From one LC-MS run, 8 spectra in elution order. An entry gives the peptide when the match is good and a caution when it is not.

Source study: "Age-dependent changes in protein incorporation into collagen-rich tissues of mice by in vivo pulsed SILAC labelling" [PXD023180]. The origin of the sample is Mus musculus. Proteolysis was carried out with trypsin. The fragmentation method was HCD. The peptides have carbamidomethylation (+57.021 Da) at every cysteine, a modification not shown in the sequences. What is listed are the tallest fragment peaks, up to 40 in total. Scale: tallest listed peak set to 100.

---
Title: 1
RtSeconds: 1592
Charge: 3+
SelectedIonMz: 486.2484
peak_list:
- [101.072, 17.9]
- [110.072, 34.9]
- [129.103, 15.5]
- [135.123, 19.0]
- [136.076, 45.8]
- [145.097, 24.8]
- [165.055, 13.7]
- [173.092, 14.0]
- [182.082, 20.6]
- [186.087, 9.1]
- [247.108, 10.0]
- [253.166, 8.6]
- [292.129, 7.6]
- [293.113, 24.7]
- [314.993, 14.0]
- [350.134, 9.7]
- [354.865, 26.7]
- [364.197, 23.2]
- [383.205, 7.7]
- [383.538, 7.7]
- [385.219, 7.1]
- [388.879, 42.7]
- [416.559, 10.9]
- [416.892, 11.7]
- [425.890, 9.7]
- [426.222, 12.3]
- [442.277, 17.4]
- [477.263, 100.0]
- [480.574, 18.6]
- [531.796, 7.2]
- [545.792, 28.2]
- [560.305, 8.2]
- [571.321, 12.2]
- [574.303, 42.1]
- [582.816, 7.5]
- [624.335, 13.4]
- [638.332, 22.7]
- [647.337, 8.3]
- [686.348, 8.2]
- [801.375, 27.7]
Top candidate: IRDSLRPDHGQY (prob. 0.90)
Mods: none | Elemental formula: C62H97N21O20 | Organism: Mus musculus
Marked peaks: [(477.263, "b8 2+"), (136.076, "immonium Y"), (574.303, "b10 2+"), (110.072, "immonium H"), (545.792, "b9 2+"), (293.113, "y2-NH3"), (638.332, "b11 2+"), (182.082, "y1"), (480.574, "precursor-NH3 3+"), (101.072, "immonium Q"), (350.134, "y3-NH3"), (186.087, "int. GQ"), (253.166, "b2-NH3"), (292.129, "y2-H2O"), (385.219, "b3")]

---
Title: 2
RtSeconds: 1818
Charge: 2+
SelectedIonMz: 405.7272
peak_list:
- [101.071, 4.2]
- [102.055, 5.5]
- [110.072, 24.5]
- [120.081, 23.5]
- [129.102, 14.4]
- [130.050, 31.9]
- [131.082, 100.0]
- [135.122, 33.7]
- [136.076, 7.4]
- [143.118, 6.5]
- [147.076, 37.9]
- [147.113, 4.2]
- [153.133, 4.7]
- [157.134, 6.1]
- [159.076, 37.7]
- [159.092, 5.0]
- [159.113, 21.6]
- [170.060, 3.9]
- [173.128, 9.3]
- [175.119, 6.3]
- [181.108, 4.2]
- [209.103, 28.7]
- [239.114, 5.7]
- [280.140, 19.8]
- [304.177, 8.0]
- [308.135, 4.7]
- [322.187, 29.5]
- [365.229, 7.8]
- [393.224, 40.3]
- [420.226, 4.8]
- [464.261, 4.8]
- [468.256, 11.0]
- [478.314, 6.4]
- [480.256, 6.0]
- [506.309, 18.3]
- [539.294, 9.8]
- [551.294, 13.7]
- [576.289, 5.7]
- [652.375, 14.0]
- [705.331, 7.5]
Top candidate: SALAHALQ (prob. 0.99)
Mods: none | Elemental formula: C35H59N11O11 | Organism: Mus musculus
Marked peaks: [(131.082, "a2"), (393.224, "int. ALAH"), (147.076, "y1"), (159.076, "b2"), (130.050, "y1-NH3"), (322.187, "int. LAH"), (209.103, "int. AH"), (110.072, "immonium H"), (280.140, "int. AHA"), (652.375, "y6"), (551.294, "b6"), (468.256, "y4"), (539.294, "y5"), (480.256, "b5"), (101.071, "immonium Q"), (181.108, "int. AH-CO")]

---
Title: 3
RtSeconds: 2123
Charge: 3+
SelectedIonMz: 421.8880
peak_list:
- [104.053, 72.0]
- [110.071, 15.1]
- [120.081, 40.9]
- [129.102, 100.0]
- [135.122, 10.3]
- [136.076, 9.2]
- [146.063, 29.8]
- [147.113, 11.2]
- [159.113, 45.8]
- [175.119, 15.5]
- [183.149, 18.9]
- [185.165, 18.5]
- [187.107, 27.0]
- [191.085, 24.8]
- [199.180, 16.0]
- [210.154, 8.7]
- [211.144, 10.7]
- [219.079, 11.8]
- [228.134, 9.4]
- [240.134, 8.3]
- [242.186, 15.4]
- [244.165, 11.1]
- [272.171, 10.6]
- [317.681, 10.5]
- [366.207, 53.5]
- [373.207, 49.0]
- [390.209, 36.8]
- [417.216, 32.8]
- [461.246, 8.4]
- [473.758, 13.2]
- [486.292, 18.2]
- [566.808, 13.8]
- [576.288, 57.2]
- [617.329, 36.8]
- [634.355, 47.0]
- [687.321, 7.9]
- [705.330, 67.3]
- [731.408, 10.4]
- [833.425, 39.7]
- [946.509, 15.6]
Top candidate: MSVIKEWGTGR (prob. 0.99)
Mods: none | Elemental formula: C55H90N16O16S | Organism: Mus musculus
Marked peaks: [(104.053, "immonium M"), (705.330, "y6"), (576.288, "y5"), (833.425, "y7"), (390.209, "y4"), (417.216, "y7 2+"), (191.085, "a2"), (946.509, "y8"), (175.119, "y1"), (566.808, "y10 2+"), (473.758, "y8 2+"), (219.079, "b2"), (687.321, "y6-H2O")]

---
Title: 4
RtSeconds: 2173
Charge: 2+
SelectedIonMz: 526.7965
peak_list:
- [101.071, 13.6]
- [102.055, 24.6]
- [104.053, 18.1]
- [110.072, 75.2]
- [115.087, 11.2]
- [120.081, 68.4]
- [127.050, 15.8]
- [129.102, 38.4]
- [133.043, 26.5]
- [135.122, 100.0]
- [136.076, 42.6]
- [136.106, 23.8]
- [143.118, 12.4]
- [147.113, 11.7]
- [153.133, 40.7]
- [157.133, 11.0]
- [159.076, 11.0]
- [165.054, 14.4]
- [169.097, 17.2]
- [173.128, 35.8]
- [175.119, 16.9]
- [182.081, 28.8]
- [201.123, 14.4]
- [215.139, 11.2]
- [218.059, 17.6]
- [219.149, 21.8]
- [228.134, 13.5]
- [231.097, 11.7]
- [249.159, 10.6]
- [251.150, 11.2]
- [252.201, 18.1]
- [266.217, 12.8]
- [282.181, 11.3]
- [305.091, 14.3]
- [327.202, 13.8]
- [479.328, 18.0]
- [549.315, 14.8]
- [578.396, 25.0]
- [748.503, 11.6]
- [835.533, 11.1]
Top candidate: CGSGIVGAVVK[Label:13C(6)] (prob. 0.99)
Mods: a heavy SILAC label on K11 | Elemental formula: C38[13C]6H79N13O14S | Organism: Mus musculus
Marked peaks: [(135.122, "y1-H2O"), (153.133, "y1"), (133.043, "a1"), (578.396, "y6"), (136.106, "y1-NH3"), (252.201, "y2"), (479.328, "y5"), (218.059, "b2"), (305.091, "b3"), (327.202, "int. GIVG"), (228.134, "int. VGA"), (748.503, "y8"), (835.533, "y9")]

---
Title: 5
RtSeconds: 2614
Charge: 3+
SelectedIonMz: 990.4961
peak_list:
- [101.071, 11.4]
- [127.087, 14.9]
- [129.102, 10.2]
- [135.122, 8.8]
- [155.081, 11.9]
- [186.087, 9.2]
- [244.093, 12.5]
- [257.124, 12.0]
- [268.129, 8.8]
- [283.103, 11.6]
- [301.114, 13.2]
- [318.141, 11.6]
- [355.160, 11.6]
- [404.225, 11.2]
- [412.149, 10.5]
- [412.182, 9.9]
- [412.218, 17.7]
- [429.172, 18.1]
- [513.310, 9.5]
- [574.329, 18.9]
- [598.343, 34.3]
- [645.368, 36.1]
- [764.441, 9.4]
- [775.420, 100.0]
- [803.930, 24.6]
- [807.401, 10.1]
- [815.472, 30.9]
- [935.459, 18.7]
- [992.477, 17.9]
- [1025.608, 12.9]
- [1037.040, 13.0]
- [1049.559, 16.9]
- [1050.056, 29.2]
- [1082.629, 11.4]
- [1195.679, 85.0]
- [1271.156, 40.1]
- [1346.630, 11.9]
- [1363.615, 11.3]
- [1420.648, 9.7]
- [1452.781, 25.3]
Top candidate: GDAGQPGEKGPP[Oxidation]GAQGPP[Oxidation]GSP[Oxidation]GPLGIAGLTGAR (prob. 0.30)
Marked peaks: [(775.420, "y17 2+"), (1195.679, "y13"), (1271.156, "y28 2+"), (645.368, "y7"), (598.343, "y13 2+"), (815.472, "y9"), (1452.781, "y16"), (803.930, "y18 2+"), (574.329, "y6"), (429.172, "b5"), (412.218, "int. PGEK"), (127.087, "int. PG-CO"), (301.114, "b4"), (1037.040, "y23 2+"), (1025.608, "y11"), (244.093, "b3"), (257.124, "int. AGQ"), (155.081, "int. PG"), (355.160, "int. PP[Oxidation]GS"), (283.103, "b4-H2O"), (101.071, "immonium Q"), (1082.629, "y12"), (1363.615, "b15"), (404.225, "y4"), (412.149, "b5-NH3"), (412.182, "b9-NH3 2+"), (1420.648, "b16"), (513.310, "y11 2+"), (186.087, "int. GQ"), (268.129, "int. GPP[Oxidation]")]

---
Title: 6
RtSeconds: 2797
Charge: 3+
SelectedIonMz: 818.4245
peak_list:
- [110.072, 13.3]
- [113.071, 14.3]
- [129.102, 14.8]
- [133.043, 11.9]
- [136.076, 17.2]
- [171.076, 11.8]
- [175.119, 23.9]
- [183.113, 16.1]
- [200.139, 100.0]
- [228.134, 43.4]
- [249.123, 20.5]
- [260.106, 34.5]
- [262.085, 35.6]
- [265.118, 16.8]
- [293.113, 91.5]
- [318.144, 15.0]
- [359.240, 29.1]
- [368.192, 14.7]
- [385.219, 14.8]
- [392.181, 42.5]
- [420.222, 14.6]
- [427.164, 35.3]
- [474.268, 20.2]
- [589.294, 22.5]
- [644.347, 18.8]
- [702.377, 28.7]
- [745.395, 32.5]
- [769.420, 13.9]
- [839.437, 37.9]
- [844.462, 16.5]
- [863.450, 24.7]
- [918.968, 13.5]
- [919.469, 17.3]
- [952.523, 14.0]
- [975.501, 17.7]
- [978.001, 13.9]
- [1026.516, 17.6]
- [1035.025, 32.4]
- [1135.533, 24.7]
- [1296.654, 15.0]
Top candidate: N[Deamidated]LRNTQGMLKDTQLHLDDALR (prob. 0.80); NLRN[Deamidated]TQGMLKDTQLHLDDALR (prob. 0.05)
Organism: Mus musculus
Marked peaks (best match): [(839.437, "y7"), (1035.025, "y18 2+"), (359.240, "y3"), (702.377, "y6"), (863.450, "y15 2+"), (175.119, "y1"), (589.294, "y5"), (474.268, "y4"), (1026.516, "y18-NH3 2+"), (919.469, "y16-NH3 2+ isotope"), (1296.654, "y11"), (385.219, "b3"), (368.192, "b3-NH3"), (420.222, "y7 2+"), (952.523, "y8"), (769.420, "y13 2+"), (978.001, "y17 2+"), (918.968, "y16-NH3 2+"), (110.072, "immonium H")]

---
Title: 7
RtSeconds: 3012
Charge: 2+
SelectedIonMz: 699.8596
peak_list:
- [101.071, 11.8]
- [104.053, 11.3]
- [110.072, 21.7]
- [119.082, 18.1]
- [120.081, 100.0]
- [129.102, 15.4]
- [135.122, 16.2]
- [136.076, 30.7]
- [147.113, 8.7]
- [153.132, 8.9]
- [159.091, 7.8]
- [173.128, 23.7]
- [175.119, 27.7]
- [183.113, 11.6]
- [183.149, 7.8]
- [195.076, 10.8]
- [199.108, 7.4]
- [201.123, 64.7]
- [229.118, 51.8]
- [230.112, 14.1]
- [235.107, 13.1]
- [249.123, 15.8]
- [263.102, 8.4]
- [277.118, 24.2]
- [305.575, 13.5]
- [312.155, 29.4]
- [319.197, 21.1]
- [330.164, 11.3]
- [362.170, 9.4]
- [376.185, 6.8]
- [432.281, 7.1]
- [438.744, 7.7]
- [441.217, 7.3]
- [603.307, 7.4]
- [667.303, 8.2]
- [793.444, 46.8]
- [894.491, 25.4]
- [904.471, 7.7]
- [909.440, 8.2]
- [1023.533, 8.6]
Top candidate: LDFETPTYITAK (prob. 0.99)
Mods: none | Elemental formula: C65H99N13O21
Marked peaks: [(120.081, "immonium F"), (201.123, "a2"), (229.118, "b2"), (793.444, "y7"), (136.076, "immonium Y"), (894.491, "y8"), (277.118, "int. FE"), (319.197, "y3"), (249.123, "int. FE-CO"), (129.102, "y1-H2O"), (235.107, "int. DF-CO"), (362.170, "int. PTY"), (147.113, "y1"), (1023.533, "y9"), (263.102, "int. DF"), (438.744, "y8-H2O 2+"), (199.108, "int. TP"), (432.281, "y4"), (376.185, "b3")]

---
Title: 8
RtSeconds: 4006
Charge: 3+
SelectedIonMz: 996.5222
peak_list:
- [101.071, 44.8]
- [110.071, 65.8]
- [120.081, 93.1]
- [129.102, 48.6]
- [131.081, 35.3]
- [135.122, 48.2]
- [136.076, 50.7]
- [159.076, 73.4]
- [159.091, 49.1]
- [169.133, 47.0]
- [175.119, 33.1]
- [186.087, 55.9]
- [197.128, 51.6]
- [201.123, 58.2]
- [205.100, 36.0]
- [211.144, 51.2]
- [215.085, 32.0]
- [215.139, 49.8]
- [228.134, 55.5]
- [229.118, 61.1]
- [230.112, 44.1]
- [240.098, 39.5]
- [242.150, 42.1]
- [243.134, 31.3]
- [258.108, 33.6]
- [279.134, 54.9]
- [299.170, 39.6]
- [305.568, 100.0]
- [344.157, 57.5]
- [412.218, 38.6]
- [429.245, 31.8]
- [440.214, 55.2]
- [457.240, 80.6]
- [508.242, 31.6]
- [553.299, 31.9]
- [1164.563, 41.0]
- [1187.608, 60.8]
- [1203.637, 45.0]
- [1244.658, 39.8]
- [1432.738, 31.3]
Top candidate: SAANLIVEEEDLRIVEPLKDIETMEK as its M+3 isotope (prob. 0.60)
Marked peaks: [(457.240, "b5"), (159.076, "b2"), (344.157, "b4"), (440.214, "b5-NH3"), (129.102, "y1-H2O"), (1203.637, "y10"), (230.112, "b3"), (299.170, "int. ANL"), (131.081, "a2"), (553.299, "b6-NH3"), (429.245, "a5"), (508.242, "y4")]